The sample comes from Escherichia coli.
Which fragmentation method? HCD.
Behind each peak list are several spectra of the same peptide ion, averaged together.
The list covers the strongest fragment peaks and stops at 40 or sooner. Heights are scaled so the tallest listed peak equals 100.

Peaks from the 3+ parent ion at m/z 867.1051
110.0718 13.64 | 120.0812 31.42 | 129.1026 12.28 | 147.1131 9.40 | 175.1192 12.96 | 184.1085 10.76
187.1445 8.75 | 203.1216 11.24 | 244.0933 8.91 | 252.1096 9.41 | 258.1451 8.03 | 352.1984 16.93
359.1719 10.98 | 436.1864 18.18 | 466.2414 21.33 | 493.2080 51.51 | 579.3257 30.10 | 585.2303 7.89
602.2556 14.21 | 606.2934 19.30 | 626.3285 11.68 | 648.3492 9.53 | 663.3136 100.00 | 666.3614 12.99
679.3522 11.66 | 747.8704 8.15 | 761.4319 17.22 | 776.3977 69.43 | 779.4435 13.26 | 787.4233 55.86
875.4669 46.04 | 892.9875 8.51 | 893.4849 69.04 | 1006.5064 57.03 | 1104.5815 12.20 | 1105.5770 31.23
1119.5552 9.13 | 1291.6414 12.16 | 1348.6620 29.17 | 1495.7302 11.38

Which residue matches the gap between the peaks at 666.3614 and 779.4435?
The two peaks differ by 113.0821; this matches leucine or isoleucine (L/I), residue mass 113.0841.

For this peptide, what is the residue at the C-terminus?
That is lysine (K).

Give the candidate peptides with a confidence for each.
TIHNISLNPNFGGEVMVIGLGC(+57.02)EK, probability 99%

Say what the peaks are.
* 110.0718 = imm. H
* 120.0812 = imm. F
* 129.1026 = y1-H2O
* 147.1131 = y1
* 187.1445 = a2
* 244.0933 = int. GGE
* 252.1096 = int. HN
* 258.1451 = y2-H2O
* 352.1984 = b3
* 359.1719 = int. PNF
* 436.1864 = y3
* 466.2414 = b4
* 493.2080 = y4
* 579.3257 = b5
* 602.2556 = int. PNFGGE
* 606.2934 = y5
* 626.3285 = b11²⁺
* 648.3492 = b6-H2O
* 663.3136 = y6
* 666.3614 = b6
* 747.8704 = b14²⁺
* 761.4319 = b7-H2O
* 776.3977 = y7
* 779.4435 = b7
* 875.4669 = y8
* 893.4849 = b8
* 1006.5064 = y9
* 1104.5815 = b10
* 1105.5770 = y10
* 1291.6414 = y12
* 1348.6620 = y13
* 1495.7302 = y14